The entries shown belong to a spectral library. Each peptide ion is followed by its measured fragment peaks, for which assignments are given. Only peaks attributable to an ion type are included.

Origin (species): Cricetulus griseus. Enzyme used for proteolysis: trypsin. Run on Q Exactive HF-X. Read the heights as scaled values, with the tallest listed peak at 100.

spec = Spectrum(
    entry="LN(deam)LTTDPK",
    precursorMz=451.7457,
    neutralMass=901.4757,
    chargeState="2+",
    Mz=[70.066, 74.061, 84.081, 86.097, 88.040, 129.102, 130.087, 147.113, 187.143, 201.123, 215.139, 226.154, 229.118, 244.166, 460.239, 561.289, 674.374, 789.398],
    relInt=[30, 6, 18, 100, 4, 25, 7, 15, 5, 20, 4, 8, 18, 56, 3, 8, 11, 9],
    ann=["immonium P", "immonium T", "immonium K-NH3", "immonium L/I", "immonium D", "y1-H2O", "y1-NH3", "y1", "internal LT-CO", "a2", "internal LT", "y2-H2O", "b2", "y2", "y4", "y5", "y6", "y7"]
)
Confidence: 99%

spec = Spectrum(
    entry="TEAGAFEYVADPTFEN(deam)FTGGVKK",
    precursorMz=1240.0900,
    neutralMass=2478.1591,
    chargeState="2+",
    Mz=[275.208, 341.146, 359.156, 412.183, 430.195, 440.183, 488.319, 559.252, 577.265, 589.368, 590.248, 688.293, 706.302, 736.437, 851.353, 869.368, 950.429, 968.437, 980.504, 1039.478, 1127.587, 1307.672, 1308.664, 1325.677, 1326.678, 1440.702, 1441.704, 1511.745, 1512.742, 1610.804, 1773.888],
    relInt=[4, 5, 4, 14, 10, 8, 7, 12, 6, 8, 4, 13, 10, 15, 7, 8, 5, 5, 5, 4, 5, 5, 8, 71, 100, 16, 26, 28, 50, 13, 9],
    ann=["y2", "b4-H2O", "b4", "b5-H2O", "b5", "internal FEY", "y5", "b6-H2O", "b6", "y6", "internal PTFEN(deam)", "b7-H2O", "b7", "y7", "b8-H2O", "b8", "b9-H2O", "b9", "y9", "b10", "y10", "y12-H2O", "y12-NH3", "y12", "y12 isotope", "y13", "y13 isotope", "y14", "y14 isotope", "y15", "y16"]
)
Confidence: 98%

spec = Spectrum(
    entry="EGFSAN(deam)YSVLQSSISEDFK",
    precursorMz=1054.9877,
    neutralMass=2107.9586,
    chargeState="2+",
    Mz=[147.113, 159.076, 187.071, 207.112, 235.107, 274.101, 294.181, 316.127, 332.108, 334.139, 403.160, 409.213, 421.171, 474.197, 538.252, 589.224, 607.234, 625.283, 738.367, 770.304, 825.399, 839.317, 912.432, 938.388, 1022.481, 1023.468, 1040.487, 1136.552, 1153.574, 1252.645, 1339.675, 1502.746, 1617.771, 1688.791, 1775.837],
    relInt=[10, 6, 20, 6, 8, 20, 27, 8, 7, 10, 25, 15, 16, 11, 15, 33, 12, 64, 12, 8, 30, 11, 70, 9, 13, 35, 42, 7, 100, 37, 70, 35, 35, 14, 11],
    ann=["y1", "a2", "b2", "internal FS-CO", "internal FS", "internal SAN(deam)", "y2", "b3-H2O", "internal SED", "b3", "b4-H2O", "y3", "b4", "b5-H2O", "y4", "b6-H2O", "b6", "y5", "y6", "b7", "y7", "b8-H2O", "y8", "b9-H2O", "y9-H2O", "y9-NH3", "y9", "y10-NH3", "y10", "y11", "y12", "y13", "y14", "y15", "y16"]
)
Confidence: 99%

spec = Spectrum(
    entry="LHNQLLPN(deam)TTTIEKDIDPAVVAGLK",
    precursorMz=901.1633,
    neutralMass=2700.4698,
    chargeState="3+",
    Mz=[223.156, 243.109, 251.150, 317.218, 356.193, 365.193, 388.255, 469.276, 487.326, 493.252, 578.341, 589.310, 606.337, 613.355, 702.395, 719.421, 754.484, 863.471, 869.513, 885.991, 895.485, 982.591, 992.038, 1048.587, 1058.552, 1097.621, 1105.122, 1169.159, 1225.724, 1226.174, 1234.646, 1354.753, 1983.064],
    relInt=[19, 21, 100, 13, 34, 19, 22, 9, 16, 21, 8, 8, 45, 11, 10, 53, 87, 21, 21, 12, 11, 11, 68, 24, 8, 48, 18, 8, 21, 40, 7, 29, 23],
    ann=["a2", "internal NQ", "b2", "y3", "internal NQL", "b3", "y4", "internal NQLL", "y5", "b4", "a5", "b5-NH3", "b5", "y12++", "b6-NH3", "b6", "y8", "y24+++", "y9", "y17++", "precursor-NH3+++", "y10", "y19++", "y20++", "b19++", "y11", "y21++", "y22++", "y12", "y23++", "b11", "y13", "y19"]
)
Confidence: 95%

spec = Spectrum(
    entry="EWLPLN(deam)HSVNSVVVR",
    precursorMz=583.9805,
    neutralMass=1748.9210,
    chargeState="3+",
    Mz=[175.119, 183.149, 211.144, 225.097, 253.093, 288.134, 298.118, 316.129, 326.172, 373.256, 441.245, 463.231, 472.323, 489.776, 498.783, 547.294, 550.259, 556.294, 559.356, 603.832, 612.836, 652.357, 652.857, 661.364, 673.400, 709.401, 717.904, 772.468, 859.499, 996.560, 1111.578],
    relInt=[20, 10, 6, 4, 5, 22, 22, 20, 13, 19, 7, 9, 5, 7, 17, 9, 7, 20, 12, 5, 13, 16, 16, 100, 26, 5, 20, 12, 32, 14, 10],
    ann=["y1", "internal LP-CO", "internal LP", "internal HS", "internal N(deam)H", "a2", "b2-H2O", "b2", "internal PLN(deam)", "y3", "y12+++", "internal PLN(deam)H", "y4", "y9-H2O++", "y9++", "y10-H2O++", "internal PLN(deam)HS", "y10++", "y5", "y11-H2O++", "y11++", "y12-H2O++", "y12-NH3++", "y12++", "y6", "y13-NH3++", "y13++", "y7", "y8", "y9", "y10"]
)
Confidence: 99%